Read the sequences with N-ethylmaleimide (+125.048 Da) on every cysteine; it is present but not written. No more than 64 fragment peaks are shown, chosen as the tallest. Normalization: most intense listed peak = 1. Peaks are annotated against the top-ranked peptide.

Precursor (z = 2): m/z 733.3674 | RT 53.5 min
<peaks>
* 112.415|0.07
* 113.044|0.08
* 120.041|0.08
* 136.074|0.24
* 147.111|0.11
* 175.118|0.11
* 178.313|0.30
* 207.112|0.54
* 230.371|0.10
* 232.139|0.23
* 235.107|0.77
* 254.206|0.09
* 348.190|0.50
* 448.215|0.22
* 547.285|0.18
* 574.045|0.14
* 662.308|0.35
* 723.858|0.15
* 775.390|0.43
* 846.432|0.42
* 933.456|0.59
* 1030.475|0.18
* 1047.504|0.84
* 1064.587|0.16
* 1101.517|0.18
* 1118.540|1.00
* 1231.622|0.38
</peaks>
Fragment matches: y1 = 175.118; y2 = 232.139; y4 = 448.215; y5 = 547.285; y6 = 662.308; y7 = 775.390; y8 = 846.432; y9 = 933.456; y10 = 1047.504; y11 = 1118.540; y12 = 1231.622; b2 = 235.107; b3 = 348.190; y10-NH3 = 1030.475; y11-NH3 = 1101.517; a2 = 207.112; Y immonium = 136.074
Best match: AYLANSALDVTDGR
Confidence in the match: 0.99
Monoisotopic mass: 1464.7209 Da
Mass error: -0.4 ppm
Bonds covered: 11 of 13
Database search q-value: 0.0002
Neutral mass: 1464.720 Da
Order not shown by the fragments: A1-Y2, T11-D12

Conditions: The study's record names Yarrowia lipolytica and Rhodotorula toruloides. Recorded for this sample: strain: IFO0880; material: cells; method: label-free data-dependent acquisition, Orbitrap Fusion Lumos. Proteins were proteolysed with trypsin. MS/MS fragmentation: HCD.